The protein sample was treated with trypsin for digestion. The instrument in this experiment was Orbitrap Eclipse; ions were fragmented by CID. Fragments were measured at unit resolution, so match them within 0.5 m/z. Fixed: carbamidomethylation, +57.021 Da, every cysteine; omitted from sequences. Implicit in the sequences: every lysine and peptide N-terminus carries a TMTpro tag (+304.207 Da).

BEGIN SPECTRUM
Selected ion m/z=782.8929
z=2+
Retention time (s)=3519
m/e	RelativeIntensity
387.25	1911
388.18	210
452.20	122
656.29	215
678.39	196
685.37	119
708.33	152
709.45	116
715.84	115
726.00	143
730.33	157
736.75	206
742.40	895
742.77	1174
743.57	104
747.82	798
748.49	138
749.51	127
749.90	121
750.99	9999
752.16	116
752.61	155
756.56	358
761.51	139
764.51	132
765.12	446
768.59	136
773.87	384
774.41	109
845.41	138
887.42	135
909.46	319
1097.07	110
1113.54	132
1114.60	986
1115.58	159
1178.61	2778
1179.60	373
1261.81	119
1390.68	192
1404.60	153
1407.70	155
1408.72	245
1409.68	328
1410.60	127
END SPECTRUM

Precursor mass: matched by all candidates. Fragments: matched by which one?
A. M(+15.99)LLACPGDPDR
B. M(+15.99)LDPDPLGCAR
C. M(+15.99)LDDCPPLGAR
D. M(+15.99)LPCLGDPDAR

Best fit: A
In terms of matched b and y ions, the counts are 10 for A, 3 for B, 3 for C and 4 for D.

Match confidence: 99%
Explained peaks:
m/z 387.25: y3
m/z 656.29: y6
m/z 909.46: b5
m/z 1178.61: b8
m/z 1390.68: b10
m/z 773.87: parent-H2O 2+
m/z 388.18: y3 iso1
m/z 1179.60: b8 iso1